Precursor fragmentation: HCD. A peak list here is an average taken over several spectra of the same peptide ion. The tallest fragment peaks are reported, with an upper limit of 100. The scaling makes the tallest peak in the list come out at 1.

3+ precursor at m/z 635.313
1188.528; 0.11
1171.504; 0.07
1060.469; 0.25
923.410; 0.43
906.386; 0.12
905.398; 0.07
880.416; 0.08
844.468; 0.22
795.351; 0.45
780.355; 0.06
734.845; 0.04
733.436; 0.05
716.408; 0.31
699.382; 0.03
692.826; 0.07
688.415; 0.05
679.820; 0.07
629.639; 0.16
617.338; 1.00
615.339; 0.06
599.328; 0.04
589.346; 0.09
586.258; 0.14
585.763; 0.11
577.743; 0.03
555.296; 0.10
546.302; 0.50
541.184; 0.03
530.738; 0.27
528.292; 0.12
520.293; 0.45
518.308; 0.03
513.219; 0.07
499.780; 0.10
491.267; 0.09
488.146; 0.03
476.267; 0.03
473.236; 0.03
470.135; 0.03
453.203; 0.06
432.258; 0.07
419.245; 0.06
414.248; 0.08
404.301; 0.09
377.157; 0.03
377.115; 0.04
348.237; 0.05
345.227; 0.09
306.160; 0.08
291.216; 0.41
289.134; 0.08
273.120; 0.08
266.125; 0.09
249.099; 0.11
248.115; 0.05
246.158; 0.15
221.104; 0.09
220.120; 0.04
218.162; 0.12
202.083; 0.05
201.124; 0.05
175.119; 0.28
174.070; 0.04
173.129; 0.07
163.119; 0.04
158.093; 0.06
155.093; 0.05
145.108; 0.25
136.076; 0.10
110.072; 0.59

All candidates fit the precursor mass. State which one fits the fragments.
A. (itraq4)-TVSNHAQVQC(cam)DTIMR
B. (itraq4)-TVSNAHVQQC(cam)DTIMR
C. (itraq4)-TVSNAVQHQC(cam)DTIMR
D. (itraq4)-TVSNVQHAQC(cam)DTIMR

(itraq4)-TVSNAVQHQC(cam)DTIMR, choice C. Matched fragment ions of the b and y series: 15 for A, 16 for B, 21 for C and 15 for D.

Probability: 0.99
Ion assignments: y1 at 175.119; y2 at 306.160; y3 at 419.245; y4 at 520.293; y6 at 795.351; y7 at 923.410; y8 at 1060.469; y8++ at 530.738; y9 at 1188.528; y11++ at 679.820; y13++ at 780.355; b1 at 246.158; b2 at 345.227; b3 at 432.258; b4 at 546.302; b5 at 617.338; b6 at 716.408; b7 at 844.468; b8++ at 491.267; b9++ at 555.296; b11++ at 692.826; y1-NH3 at 158.093; y2-NH3 at 289.134; y7-H2O at 905.398; y7-NH3 at 906.386; y7-H2O++ at 453.203; y9-NH3 at 1171.504; y9-H2O++ at 585.763; y9-NH3++ at 586.258; b3-H2O at 414.248; b4-H2O at 528.292; b5-H2O at 599.328; b6-NH3 at 699.382; a1 at 218.162; a4 at 518.308; a5 at 589.346; a6 at 688.415; precursor-NH3+++ at 629.639; SN internal at 202.083; QH internal at 266.125; SNA internal at 273.120; C(cam)DT internal at 377.115; HQC(cam)D internal at 541.184; immonium H at 110.072; tag ion at 145.108